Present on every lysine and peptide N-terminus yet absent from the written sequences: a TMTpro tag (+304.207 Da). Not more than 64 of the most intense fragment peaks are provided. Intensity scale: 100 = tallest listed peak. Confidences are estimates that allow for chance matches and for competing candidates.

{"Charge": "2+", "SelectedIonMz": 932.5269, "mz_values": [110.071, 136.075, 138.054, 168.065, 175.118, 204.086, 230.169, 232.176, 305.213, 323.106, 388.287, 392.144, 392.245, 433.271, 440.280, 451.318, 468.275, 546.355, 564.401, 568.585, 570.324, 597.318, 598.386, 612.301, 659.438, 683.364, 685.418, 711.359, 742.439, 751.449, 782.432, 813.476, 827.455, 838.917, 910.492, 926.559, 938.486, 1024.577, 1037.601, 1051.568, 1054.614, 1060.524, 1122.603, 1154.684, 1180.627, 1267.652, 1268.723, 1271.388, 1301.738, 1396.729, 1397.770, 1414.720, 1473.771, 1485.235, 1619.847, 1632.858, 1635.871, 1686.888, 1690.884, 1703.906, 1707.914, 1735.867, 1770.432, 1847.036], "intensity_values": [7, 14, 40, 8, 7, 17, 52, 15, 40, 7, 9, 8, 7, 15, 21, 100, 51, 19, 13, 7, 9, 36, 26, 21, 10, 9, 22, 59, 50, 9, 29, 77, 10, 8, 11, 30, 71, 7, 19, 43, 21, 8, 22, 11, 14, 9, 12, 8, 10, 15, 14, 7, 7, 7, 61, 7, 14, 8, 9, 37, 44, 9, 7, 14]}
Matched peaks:
y(1) +K	451.318
y(2) +F	598.386
y(3) +S	685.418
y(4) +G	742.439
y(5) +A	813.476
y(6) +I	926.559
y(7) +Q	1054.614
b(1) +Y	468.275
b(2) +E	597.318
b(3) +N	711.359
b(5) +VQ	938.486
b(6) +I	1051.568
b(7) +A	1122.603
a(1)	440.280
a(3)	683.364
a(5)	910.492
Imm-Y	136.075
intact tag	305.213
Sequence: YENVQIAGSFK
Estimated confidence: 99%
Matched intensity: 51%
Bond coverage: 10 of 10
Precursor neutral mass: 1863.039 Da
Order not fixed by the main ion series: none

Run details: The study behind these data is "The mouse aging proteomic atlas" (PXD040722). The specimen is from Mus musculus. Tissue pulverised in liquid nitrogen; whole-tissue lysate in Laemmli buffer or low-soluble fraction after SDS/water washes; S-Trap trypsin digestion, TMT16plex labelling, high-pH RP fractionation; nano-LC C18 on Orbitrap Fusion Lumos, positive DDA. Conditions of this sample: strain: C57BL/6J; genotype: wild type; mixed in run: ages 6, 15, 24 and 30 months. Cleaved with trypsin. The mass spectrometer used for acquisition was Orbitrap Fusion Lumos.